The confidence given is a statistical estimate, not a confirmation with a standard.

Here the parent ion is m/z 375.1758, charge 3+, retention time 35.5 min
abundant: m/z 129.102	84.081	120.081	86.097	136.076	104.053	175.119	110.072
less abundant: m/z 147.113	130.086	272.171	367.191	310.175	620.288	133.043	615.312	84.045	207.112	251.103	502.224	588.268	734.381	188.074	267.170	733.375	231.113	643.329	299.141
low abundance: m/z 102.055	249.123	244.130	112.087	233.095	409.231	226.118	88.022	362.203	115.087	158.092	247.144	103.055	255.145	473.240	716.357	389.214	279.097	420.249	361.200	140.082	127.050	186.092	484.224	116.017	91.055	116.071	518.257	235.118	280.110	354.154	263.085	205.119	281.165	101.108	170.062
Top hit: MEFKDYYK (0.98)
PTMs: none
Elemental formula: C53H74N10O15S
Monoisotopic mass: 1122.5056 Da
Bond coverage: 5 of 7
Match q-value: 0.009
Order not fixed by the main ion series: M1-F3
Ion assignments:
y1-H2O	129.102
immonium K-NH3	84.081
immonium F	120.081
immonium Y	136.076
immonium M	104.053
y1	147.113
y1-NH3	130.086
y2	310.175
immonium E-H2O	84.045
y4	588.268
immonium E	102.055
a2	233.095
y3	473.240
y5	716.357
immonium K	101.108

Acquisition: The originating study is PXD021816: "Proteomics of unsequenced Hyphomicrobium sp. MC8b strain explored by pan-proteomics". Organism: Hyphomicrobium sp. MC8b. Recorded for this sample: strain: MC8b; material: cells; medium: mineral minimal medium; time: exponential phase; genome: PRJEB40967. Proteins were subjected to digestion with trypsin. The experiment used Q Exactive HF as its mass spectrometer.